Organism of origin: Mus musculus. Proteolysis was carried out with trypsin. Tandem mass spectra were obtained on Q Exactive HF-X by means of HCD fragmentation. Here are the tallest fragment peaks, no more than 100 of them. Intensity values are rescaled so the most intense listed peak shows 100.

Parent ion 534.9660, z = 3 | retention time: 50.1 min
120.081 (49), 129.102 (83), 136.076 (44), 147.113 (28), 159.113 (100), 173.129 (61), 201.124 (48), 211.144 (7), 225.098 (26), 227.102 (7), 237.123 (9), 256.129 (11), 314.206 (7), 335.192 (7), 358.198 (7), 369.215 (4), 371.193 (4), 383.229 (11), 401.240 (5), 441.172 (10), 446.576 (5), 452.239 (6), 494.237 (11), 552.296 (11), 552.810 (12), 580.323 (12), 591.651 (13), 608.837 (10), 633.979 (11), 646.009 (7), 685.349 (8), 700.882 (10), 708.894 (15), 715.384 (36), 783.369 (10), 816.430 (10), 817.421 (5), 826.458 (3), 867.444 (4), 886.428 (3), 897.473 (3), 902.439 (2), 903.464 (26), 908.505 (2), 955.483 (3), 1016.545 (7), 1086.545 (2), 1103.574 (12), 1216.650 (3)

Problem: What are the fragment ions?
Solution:
147.113  y1 +K
715.384  y6
358.198  y6++
816.430  y7 +T
903.464  y8 +S
452.239  y8++
1016.545  y9 +L
1103.574  y10 +S
552.296  y10++
1216.650  y11 +L
608.837  y11++
708.894  y13++ +SL
129.102  y1-H2O
886.428  y8-NH3
1086.545  y10-NH3
256.129  b3-H2O
369.215  b4-H2O
159.113  a2
314.206  internal SLL
401.240  internal SLLS

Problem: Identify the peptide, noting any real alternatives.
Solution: SVSLLSLSTPNSNRK
Assignment confidence: very strong, 99%

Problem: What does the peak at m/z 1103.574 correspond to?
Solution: m/z 1103.574 = y10; the last 10 residues (SLSTPNSNRK), charge 1+.